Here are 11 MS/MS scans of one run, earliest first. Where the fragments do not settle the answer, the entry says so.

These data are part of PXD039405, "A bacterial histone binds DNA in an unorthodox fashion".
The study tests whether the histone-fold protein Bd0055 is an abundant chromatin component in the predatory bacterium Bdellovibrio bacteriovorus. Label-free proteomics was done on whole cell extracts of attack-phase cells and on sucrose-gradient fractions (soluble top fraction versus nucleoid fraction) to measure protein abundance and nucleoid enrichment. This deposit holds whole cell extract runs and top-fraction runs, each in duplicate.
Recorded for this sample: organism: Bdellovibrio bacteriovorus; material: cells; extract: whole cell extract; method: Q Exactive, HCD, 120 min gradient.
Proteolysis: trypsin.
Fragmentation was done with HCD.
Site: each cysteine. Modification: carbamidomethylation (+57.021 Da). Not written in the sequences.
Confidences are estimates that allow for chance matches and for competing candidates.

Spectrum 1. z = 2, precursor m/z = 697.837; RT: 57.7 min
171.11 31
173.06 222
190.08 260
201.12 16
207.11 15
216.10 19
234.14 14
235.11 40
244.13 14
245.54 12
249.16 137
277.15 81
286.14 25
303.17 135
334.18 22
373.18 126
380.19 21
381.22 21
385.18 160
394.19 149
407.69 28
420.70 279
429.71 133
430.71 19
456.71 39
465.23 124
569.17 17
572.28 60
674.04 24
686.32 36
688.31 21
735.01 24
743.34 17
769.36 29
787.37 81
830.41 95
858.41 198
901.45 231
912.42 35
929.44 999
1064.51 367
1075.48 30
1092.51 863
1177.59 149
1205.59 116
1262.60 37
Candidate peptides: {"RTDAQNTAAYIGN": "almost certain"}
Mods: none; Elemental formula: C57H91N19O22; Specificity: one end was not made by the enzyme
Peak annotations:
- y2, 190.08
- y3, 303.17
- b3, 373.18
- b5, 572.28
- b6, 686.32
- b7, 787.37
- b7²⁺, 394.19
- b8, 858.41
- b8²⁺, 429.71
- b9, 929.44
- b9²⁺, 465.23
- b10, 1092.51
- b11, 1205.59
- b12, 1262.60
- y2-NH3, 173.06
- y3-NH3, 286.14
- b7-H2O, 769.36
- b7-H2O²⁺, 385.18
- b8-H2O²⁺, 420.70
- b9-NH3, 912.42
- b9-NH3²⁺, 456.71
- b10-NH3, 1075.48
- a8, 830.41
- a9, 901.45
- a10, 1064.51
- int(IG), 171.11
- int(AY-CO), 207.11
- int(NT), 216.10
- int(AY), 235.11
- int(TAA), 244.13
- int(YI-CO), 249.16
- int(YI), 277.15
- int(YIG), 334.18

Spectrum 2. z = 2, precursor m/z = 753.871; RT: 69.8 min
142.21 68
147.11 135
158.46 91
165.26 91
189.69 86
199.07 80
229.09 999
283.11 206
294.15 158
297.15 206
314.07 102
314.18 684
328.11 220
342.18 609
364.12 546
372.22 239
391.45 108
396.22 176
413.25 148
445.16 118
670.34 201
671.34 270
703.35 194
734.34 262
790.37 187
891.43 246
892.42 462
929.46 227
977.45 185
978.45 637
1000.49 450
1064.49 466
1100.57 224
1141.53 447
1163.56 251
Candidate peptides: {"GGNIVATGTPDDIM[+15.9949]K at M+2": "almost certain"}
Mods: oxidation on M14; Elemental formula: C62H105N17O24S
Peak annotations:
- y1, 147.11
- y2, 294.15
- y6, 734.34
- y8, 892.42
- y10, 1064.49
- y11, 1163.56
- b3, 229.09
- b4, 342.18
- b8, 670.34
- y9-CH4SO, 929.46
- y10-CH4SO, 1000.49
- a4, 314.18
- int(PDD), 328.11

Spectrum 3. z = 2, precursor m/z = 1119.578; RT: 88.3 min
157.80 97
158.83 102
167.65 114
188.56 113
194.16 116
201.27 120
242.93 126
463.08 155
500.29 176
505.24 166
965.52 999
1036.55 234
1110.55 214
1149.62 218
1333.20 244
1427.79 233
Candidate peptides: {"IAVAGGQENM[+15.9949]TLAPHLLENSR at M+1": "about even"}
Peak annotations:
- y4, 505.24
- y8, 965.52
- y9, 1036.55
- y10, 1149.62
- precursor-NH3²⁺, 1110.55

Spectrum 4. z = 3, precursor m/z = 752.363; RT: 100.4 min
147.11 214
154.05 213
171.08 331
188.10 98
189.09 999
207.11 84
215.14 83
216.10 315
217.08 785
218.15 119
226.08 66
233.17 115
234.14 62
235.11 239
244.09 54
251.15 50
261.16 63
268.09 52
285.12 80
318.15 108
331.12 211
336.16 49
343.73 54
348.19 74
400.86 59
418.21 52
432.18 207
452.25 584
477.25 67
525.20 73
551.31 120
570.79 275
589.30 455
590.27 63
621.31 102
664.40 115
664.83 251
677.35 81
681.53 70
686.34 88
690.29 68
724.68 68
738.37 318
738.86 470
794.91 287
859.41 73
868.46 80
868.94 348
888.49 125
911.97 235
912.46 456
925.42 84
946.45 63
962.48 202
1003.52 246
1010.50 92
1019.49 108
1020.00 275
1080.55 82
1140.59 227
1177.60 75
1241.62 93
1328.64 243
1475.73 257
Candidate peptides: {"SENTSFIFSTHDSHLVSFAK at M+1": "almost certain"}
Mods: none; Elemental formula: C101H148N26O33
Peak annotations:
- y1, 147.11
- y2, 218.15
- y4, 452.25
- y5, 551.31
- y6, 664.40
- y8, 888.49
- y9, 1003.52
- y10, 1140.59
- y10²⁺, 570.79
- y11, 1241.62
- y11²⁺, 621.31
- y12, 1328.64
- y12²⁺, 664.83
- y13, 1475.73
- y13²⁺, 738.37
- y14²⁺, 794.91
- y16²⁺, 911.97
- y17²⁺, 962.48
- y18²⁺, 1019.49
- b2, 217.08
- b3, 331.12
- y3-NH3, 348.19
- y18-H2O²⁺, 1010.50
- a2, 189.09
- int(NT-CO), 188.10
- int(SF-CO), 207.11
- int(NT), 216.10
- int(EN-H2O), 226.08
- int(FI-CO), 233.17
- int(SF), 235.11
- int(EN), 244.09
- int(HL), 251.15
- int(FI), 261.16
- int(TSF-H2O), 318.15
- int(TSF), 336.16
- y13²⁺ 13C, 738.86
- y16²⁺ 13C, 912.46
- y18²⁺ 13C, 1020.00

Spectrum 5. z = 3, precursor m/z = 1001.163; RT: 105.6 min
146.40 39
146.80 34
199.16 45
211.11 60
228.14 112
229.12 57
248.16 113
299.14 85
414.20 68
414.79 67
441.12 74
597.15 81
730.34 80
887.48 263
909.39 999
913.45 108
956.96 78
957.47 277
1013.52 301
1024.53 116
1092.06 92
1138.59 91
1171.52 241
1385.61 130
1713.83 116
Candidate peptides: {"VQGEYQNGVISLSEMQVNHPAGEATLTK at M+1": "more likely than not", "VQGEYQN[+0.9840]GVISLSEMQVNHPAGEATLTK": "less likely"}
A deamidated peptide is hard to tell from a heavier isotope of the unmodified one.
Peak annotations, assuming the first:
- y2, 248.16
- y9, 887.48
- y10, 1024.53
- y11, 1138.59
- y17²⁺, 913.45
- y19²⁺, 1013.52
- b2, 228.14
- b4, 414.20
- b2-NH3, 211.11

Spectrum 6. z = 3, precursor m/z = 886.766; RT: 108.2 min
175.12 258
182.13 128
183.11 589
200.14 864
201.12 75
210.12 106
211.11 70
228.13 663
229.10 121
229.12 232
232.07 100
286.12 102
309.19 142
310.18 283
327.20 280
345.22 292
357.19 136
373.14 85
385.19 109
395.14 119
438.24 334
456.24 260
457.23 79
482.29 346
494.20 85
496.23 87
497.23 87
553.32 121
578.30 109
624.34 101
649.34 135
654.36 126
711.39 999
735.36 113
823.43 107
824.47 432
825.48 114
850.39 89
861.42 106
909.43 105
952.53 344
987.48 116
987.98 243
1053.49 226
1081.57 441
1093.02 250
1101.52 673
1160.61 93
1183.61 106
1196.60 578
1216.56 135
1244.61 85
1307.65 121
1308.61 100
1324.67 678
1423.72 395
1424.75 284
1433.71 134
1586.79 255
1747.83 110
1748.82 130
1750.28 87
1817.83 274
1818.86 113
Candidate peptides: {"QVVEPMGVACYVQDEQLGTAHAVR at M+1": "almost certain"}
Mods: only the fixed ones; Elemental formula: C113H181N33O37S2
Peak annotations:
- y1, 175.12
- y3, 345.22
- y4, 482.29
- y5, 553.32
- y6, 654.36
- y7, 711.39
- y8, 824.47
- y9, 952.53
- y10, 1081.57
- y11, 1196.60
- y12, 1324.67
- y13, 1423.72
- y14, 1586.79
- y16, 1817.83
- y16²⁺, 909.43
- y18²⁺, 987.48
- y20²⁺, 1101.52
- b2, 228.13
- b3, 327.20
- b4, 456.24
- y12-NH3, 1307.65
- y20-NH3²⁺, 1093.02
- b2-H2O, 210.12
- b2-NH3, 211.11
- b3-H2O, 309.19
- b3-NH3, 310.18
- b4-H2O, 438.24
- b10-H2O, 1053.49
- b11-H2O, 1216.56
- a2, 200.14
- int(VE-CO), 201.12
- int(PM), 229.10
- int(VE), 229.12
- int(AC), 232.07
- int(PMG), 286.12
- int(QDE), 373.14
- int(PMGV), 385.19
- int(ACY), 395.14
- y18²⁺ 13C, 987.98

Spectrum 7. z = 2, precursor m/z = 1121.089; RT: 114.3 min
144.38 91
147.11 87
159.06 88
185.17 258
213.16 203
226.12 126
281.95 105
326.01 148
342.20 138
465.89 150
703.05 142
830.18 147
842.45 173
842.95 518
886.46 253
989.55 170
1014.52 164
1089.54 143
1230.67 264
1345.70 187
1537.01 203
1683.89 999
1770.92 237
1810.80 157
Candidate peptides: {"IVEQSPQLDELNSLREEIK at M+1": "highly likely"}
Mods: none; Elemental formula: C96H162N26O35
Peak annotations:
- y1, 147.11
- y10, 1230.67
- y11, 1345.70
- y14, 1683.89
- y14²⁺, 842.45
- y15, 1770.92
- y17²⁺, 1014.52
- b2, 213.16
- b3, 342.20
- a2, 185.17
- int(PQ), 226.12
- y14²⁺ 13C, 842.95

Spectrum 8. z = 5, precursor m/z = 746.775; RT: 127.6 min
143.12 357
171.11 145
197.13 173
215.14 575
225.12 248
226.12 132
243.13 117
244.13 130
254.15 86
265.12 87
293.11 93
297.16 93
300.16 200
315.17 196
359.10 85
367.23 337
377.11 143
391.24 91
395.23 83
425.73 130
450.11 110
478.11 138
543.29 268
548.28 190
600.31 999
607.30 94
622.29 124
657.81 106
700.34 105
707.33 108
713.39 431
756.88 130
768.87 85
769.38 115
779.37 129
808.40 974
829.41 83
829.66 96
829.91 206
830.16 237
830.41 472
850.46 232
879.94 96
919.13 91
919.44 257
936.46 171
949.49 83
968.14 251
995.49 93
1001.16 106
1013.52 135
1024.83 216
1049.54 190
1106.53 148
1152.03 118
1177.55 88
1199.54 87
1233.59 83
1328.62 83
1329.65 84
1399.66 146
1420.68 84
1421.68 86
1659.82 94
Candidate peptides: {"ELGIGSVAVFSDADRDSLHVFLADEAYHIGPSPSR at M+2": "highly likely"}
Mods: none; Elemental formula: C165H251N45O54
Peak annotations:
- y5, 543.29
- y6, 600.31
- y7, 713.39
- y8, 850.46
- y8²⁺, 425.73
- y9, 1013.52
- y11²⁺, 607.30
- y12, 1328.62
- y13, 1399.66
- y13²⁺, 700.34
- y14²⁺, 756.88
- y15, 1659.82
- y15²⁺, 830.41
- y16²⁺, 879.94
- y26³⁺, 968.14
- y27³⁺, 1001.16
- y28³⁺, 1024.83
- b2, 243.13
- b3, 300.16
- b2-H2O, 225.12
- b4-H2O, 395.23
- a2, 215.14
- int(LG-CO), 143.12
- int(LG), 171.11
- int(GSV-H2O), 226.12
- int(GSV), 244.13
- int(GIGS), 315.17

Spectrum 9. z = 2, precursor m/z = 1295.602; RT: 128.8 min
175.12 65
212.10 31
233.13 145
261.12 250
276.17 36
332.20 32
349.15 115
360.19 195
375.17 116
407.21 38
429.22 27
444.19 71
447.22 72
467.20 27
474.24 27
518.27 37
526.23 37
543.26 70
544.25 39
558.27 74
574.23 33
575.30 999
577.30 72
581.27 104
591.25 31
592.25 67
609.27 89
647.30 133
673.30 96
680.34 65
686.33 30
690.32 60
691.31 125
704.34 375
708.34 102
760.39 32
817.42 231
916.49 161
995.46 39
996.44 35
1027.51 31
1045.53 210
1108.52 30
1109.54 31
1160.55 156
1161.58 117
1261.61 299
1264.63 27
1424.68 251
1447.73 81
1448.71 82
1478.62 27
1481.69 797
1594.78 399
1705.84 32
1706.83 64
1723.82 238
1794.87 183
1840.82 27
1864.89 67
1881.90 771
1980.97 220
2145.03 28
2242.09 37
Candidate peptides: {"FSNPYVSAELGYTDEVIEPAMTR at M+1": "highly likely"}
Mods: none; Elemental formula: C115H173N27O39S
Peak annotations:
- y1, 175.12
- y2, 276.17
- y3, 407.21
- y5, 575.30
- y6, 704.34
- y7, 817.42
- y8, 916.49
- y9, 1045.53
- y10, 1160.55
- y11, 1261.61
- y12, 1424.68
- y13, 1481.69
- y14, 1594.78
- y15, 1723.82
- y16, 1794.87
- y17, 1881.90
- y18, 1980.97
- b3, 349.15
- b5, 609.27
- b6, 708.34
- b9, 995.46
- b10, 1108.52
- y5-NH3, 558.27
- y6-H2O, 686.33
- y9-H2O, 1027.51
- y17-NH3, 1864.89
- b5-H2O, 591.25
- b5-NH3, 592.25
- b6-H2O, 690.32
- b6-NH3, 691.31
- a5, 581.27
- a6, 680.34
- int(NP), 212.10
- int(PY-CO), 233.13
- int(PY), 261.12
- int(PYV), 360.19
- int(NPY), 375.17
- int(PYVS), 447.22
- int(NPYV), 474.24
- int(PYVSAE), 647.30

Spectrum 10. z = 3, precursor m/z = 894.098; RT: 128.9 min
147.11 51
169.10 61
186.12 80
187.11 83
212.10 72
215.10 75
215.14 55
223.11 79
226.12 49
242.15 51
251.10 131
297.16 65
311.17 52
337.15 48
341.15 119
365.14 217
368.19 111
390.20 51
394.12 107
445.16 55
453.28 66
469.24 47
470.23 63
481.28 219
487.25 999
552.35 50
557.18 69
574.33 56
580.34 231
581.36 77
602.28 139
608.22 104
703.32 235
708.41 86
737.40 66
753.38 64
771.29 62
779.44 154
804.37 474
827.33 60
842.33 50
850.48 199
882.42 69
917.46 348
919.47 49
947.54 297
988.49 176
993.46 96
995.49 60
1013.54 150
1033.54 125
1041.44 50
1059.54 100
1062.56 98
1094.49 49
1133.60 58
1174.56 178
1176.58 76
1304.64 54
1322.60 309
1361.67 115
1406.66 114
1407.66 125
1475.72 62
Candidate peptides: {"GPAAALVQAAYYDDVDAALTTDPNEK at M+1": "almost certain"}
Mods: none; Elemental formula: C117H179N29O43
Peak annotations:
- y1, 147.11
- y3, 390.20
- y4, 487.25
- y5, 602.28
- y6, 703.32
- y7, 804.37
- y8, 917.46
- y9, 988.49
- y10, 1059.54
- y11, 1174.56
- b3, 226.12
- b4, 297.16
- b5, 368.19
- b6, 481.28
- b7, 580.34
- b9, 779.44
- b10, 850.48
- b11, 1013.54
- b14, 1406.66
- y4-H2O, 469.24
- y4-NH3, 470.23
- a6, 453.28
- a7, 552.35
- int(PA), 169.10
- int(DV-CO), 187.11
- int(PN), 212.10
- int(DV), 215.10
- int(LT), 215.14
- int(PAAA), 311.17
- int(PNE), 341.15
- int(YDD), 394.12
- int(DDVD), 445.16
- int(YYDD), 557.18
- b14 13C, 1407.66

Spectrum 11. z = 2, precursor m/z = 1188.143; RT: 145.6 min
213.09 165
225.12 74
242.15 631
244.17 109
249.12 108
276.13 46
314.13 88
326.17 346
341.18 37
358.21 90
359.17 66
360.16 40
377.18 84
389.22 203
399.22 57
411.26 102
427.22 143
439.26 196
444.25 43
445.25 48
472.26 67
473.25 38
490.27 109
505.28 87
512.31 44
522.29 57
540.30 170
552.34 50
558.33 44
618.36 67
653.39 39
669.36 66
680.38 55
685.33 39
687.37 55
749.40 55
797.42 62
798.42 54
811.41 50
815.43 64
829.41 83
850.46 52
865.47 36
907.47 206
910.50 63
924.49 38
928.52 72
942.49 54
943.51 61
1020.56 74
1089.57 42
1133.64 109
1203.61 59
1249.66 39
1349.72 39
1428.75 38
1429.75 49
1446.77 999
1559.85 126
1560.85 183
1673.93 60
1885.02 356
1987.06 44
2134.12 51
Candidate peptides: {"IQFTPDLLPTDLIGTMIFNPK at M+1": "almost certain"}
Mods: none; Elemental formula: C111H176N24O31S
Peak annotations:
- y2, 244.17
- y3, 358.21
- y4, 505.28
- y5, 618.36
- y6, 749.40
- y7, 850.46
- y8, 907.47
- y9, 1020.56
- y10, 1133.64
- y12, 1349.72
- y13, 1446.77
- y14, 1559.85
- y17, 1885.02
- b2, 242.15
- b3, 389.22
- b4, 490.27
- b7, 815.43
- b8, 928.52
- y3-NH3, 341.18
- y13-H2O, 1428.75
- y13-NH3, 1429.75
- b2-NH3, 225.12
- b4-H2O, 472.26
- b4-NH3, 473.25
- b6-NH3, 685.33
- b7-H2O, 797.42
- b8-H2O, 910.50
- int(PD), 213.09
- int(FT), 249.12
- int(QF), 276.13
- int(TPD), 314.13
- int(PDL), 326.17
- int(FNP), 359.17
- int(QFT), 377.18
- int(DLIG), 399.22
- int(TPDL), 427.22
- int(PDLL), 439.26
- int(PTDLI), 540.30
- y14 13C, 1560.85